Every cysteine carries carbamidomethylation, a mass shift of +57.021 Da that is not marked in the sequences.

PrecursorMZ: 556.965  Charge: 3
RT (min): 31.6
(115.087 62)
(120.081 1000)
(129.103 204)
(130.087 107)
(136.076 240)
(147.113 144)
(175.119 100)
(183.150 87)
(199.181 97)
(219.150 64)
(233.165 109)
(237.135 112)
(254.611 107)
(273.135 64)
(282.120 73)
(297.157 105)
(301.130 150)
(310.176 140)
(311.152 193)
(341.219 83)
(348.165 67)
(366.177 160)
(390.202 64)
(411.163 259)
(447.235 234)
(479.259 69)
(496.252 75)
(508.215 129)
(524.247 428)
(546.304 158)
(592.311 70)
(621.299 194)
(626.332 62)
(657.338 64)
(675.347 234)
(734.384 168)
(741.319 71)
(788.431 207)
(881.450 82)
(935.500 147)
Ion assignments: 120.081 -> imm. F, 129.103 -> y1-H2O, 130.087 -> y1-NH3, 136.076 -> imm. Y, 147.113 -> y1, 237.135 -> int(VH), 273.135 -> int(HY-CO), 282.120 -> b3, 301.130 -> int(HY), 310.176 -> y2, 311.152 -> b6^2, 348.165 -> int(EVH-H2O), 366.177 -> int(EVH), 390.202 -> int(FLE), 411.163 -> b4, 447.235 -> y3, 479.259 -> int(LEVH), 496.252 -> a5, 524.247 -> b5, 546.304 -> y4, 621.299 -> b6, 657.338 -> y5-H2O, 675.347 -> y5, 734.384 -> b7, 788.431 -> y6, 881.450 -> b8, 935.500 -> y7
Peptide: GSHELPIFLEVHYK
Posterior probability: 99%
Elemental formula: C79H117N19O21
Intensity explained: 81%
Backbone bonds with an ion: 11 of 13
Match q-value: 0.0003
Measured neutral mass: 1667.873 Da

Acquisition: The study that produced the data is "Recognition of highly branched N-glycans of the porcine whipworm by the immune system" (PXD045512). Sample species: Trichuris suis. The digesting enzyme was trypsin. Acquired on Q Exactive.